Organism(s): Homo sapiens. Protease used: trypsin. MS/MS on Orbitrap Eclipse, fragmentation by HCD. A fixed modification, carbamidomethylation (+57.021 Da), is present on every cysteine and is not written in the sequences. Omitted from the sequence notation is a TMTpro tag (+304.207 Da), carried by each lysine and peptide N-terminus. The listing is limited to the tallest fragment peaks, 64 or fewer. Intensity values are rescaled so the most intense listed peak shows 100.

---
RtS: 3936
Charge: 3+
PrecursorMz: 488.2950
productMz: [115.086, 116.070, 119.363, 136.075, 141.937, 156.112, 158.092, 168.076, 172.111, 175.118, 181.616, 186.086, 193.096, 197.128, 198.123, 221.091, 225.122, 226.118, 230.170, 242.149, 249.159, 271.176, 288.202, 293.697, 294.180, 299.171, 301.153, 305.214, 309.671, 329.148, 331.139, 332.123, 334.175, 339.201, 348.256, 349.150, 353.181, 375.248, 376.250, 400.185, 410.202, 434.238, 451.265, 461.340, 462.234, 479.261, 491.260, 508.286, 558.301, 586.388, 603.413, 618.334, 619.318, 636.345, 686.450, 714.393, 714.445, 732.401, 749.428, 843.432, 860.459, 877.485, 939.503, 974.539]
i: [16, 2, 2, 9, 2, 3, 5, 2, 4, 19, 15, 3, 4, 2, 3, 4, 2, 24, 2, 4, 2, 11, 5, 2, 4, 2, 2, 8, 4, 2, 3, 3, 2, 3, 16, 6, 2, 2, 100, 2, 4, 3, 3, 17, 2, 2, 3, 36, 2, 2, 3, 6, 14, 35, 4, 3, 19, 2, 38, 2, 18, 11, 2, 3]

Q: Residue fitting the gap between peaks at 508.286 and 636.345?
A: A difference of 128.059 is observed; it matches glutamine (Q), residue mass 128.059.

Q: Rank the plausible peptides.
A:
1. AIPQLQGYLR [99%]

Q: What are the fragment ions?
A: b1 at 376.250 | y6 at 749.428 | y4 at 508.286 | y5 at 636.345 | internal-PQ at 226.118 | y1 at 175.118 | b4 at 714.445 | y7-NH3 at 860.459 | a2 at 461.340 | a1 at 348.256 | y5-NH3 at 619.318 | y2-NH3 at 271.176 | y7 at 877.485 | Y immonium at 136.075 | tag ion at 305.214 | internal-QGY at 349.150 | y2 at 288.202 | y1-NH3 at 158.092 | internal-GY at 221.091 | internal-GY-CO at 193.096 | a4 at 686.450 | internal-QL at 242.149 | y3-NH3 at 434.238 | y8 at 974.539 | internal-PQ-CO at 198.123 | y3 at 451.265 | y4-NH3 at 491.260 | internal-IPQ at 339.201 | internal-QG at 186.086 | y8-NH3++ at 479.261 | internal-LQG at 299.171 | internal-GYL at 334.175 | b3 at 586.388 | y6-NH3 at 732.401 | internal-LQGY at 462.234